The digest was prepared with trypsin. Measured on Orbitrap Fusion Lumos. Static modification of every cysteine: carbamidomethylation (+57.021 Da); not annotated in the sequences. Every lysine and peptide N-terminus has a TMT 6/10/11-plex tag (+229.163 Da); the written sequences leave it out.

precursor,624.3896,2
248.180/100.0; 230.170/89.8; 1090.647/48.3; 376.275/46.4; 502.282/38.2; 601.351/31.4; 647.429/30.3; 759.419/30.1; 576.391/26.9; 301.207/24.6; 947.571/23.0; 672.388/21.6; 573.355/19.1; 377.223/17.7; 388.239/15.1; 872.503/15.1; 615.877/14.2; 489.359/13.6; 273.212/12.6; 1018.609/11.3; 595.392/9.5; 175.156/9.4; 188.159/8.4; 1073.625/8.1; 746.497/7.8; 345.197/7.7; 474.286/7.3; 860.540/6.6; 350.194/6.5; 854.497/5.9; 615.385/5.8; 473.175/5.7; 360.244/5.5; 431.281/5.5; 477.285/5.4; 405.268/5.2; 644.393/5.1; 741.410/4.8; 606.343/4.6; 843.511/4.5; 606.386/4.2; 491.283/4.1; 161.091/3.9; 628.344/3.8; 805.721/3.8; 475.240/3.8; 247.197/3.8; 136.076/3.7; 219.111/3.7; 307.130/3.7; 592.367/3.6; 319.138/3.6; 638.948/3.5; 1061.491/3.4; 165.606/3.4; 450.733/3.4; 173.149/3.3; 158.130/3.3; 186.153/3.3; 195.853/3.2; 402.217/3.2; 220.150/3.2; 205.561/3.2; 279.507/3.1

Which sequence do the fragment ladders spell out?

Taking the precursor at m/z 624.3896 with its charge of 2+, we get a neutral mass of 1246.765 Da.

y series (read from the C-terminus; start 19.018, water plus a proton):
y1 376.275: +357.257 = K(+229.16)
y2 489.359: +113.084 = L/I
y3 576.391: +87.032 = S
y4 647.429: +71.038 = A
y5 746.497: +99.068 = V
y6 860.540: +114.043 = N
y7 947.571: +87.031 = S
Last y ion to MH+: 300.20 = A with the terminal +229.16

The b ions, taken from the N-terminus, build up from a proton (1.007):
b1 301.207: +300.200 = A with the terminal +229.16
b2 388.239: +87.032 = S
b3 502.282: +114.043 = N
b4 601.351: +99.069 = V
b5 672.388: +71.037 = A
b6 759.419: +87.031 = S
b7 872.503: +113.084 = L/I
(MH+ - H2O) less the final b ion: 357.26 = K(+229.16)

The peptide assignment is ASNVASIK, for which the calculated mass is 1246.765 Da. Note that the steps do not separate L from I.

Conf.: 99%
What each peak is: cleaved tag at 230.17 | y1 at 376.28 | b3 at 502.28 | b4 at 601.35 | y4 at 647.43 | b6 at 759.42 | y3 at 576.39 | b1 at 301.21 | y7 at 947.57 | b5 at 672.39 | a4 at 573.36 | b2 at 388.24 | b7 at 872.50 | prec-NH3++ at 615.88 | y2 at 489.36 | a1 at 273.21 | y5 at 746.50 | y7++ at 474.29 | y6 at 860.54 | b7-H2O at 854.50 | prec-H2O++ at 615.39 | a2 at 360.24 | a5 at 644.39 | b6-H2O at 741.41 | y6-NH3 at 843.51